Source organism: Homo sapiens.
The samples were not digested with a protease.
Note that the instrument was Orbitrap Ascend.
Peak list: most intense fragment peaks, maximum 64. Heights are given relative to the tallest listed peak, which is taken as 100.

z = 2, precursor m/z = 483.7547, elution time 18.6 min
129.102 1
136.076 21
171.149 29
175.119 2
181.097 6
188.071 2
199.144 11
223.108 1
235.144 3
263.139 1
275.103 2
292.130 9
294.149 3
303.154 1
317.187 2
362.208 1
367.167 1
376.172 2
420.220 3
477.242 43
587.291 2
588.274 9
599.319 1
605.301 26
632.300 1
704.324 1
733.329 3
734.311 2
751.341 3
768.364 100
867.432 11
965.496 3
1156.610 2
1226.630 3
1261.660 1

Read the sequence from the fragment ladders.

Neutral mass 965.495 Da (precursor m/z 483.7547, 2+).

y-ion series, C-terminus onward, starting at 19.018 (water plus a proton):
y1 175.119: +156.101 = R
y(n) 420.220: +245.101 = possibly M + N
y(n) 477.242: +57.022 = G
y(n) 605.301: +128.059 = Q
y(n) 768.364: +163.063 = Y
y(n) 867.432: +99.068 = V
From the final y ion to the full peptide (MH+): 99.07 = V

Series: b; read from: N-terminus; start: a proton (1.007):
b2 199.144: +198.137 = perhaps V + V
b3 362.208: +163.064 = Y

From these steps alone: VVYQG<gap 245.101>R.

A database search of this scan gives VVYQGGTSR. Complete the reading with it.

GTS accounts for the 245.101 gap (calc. 245.101).
Peptide mass: 965.493 Da (calculated).

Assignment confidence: 0.99
Assigned peaks:
imm(Y): 136.076
a2: 171.149
y1: 175.119
b2: 199.144
VY-CO internal: 235.144
VY internal: 263.139
YQ internal: 292.130
y6-H2O++: 294.149
y6++: 303.154
b3: 362.208
y7-NH3++: 376.172
y4: 420.220
y5: 477.242
y6-NH3: 588.274
y6: 605.301
y7-NH3: 751.341
y7: 768.364
y8: 867.432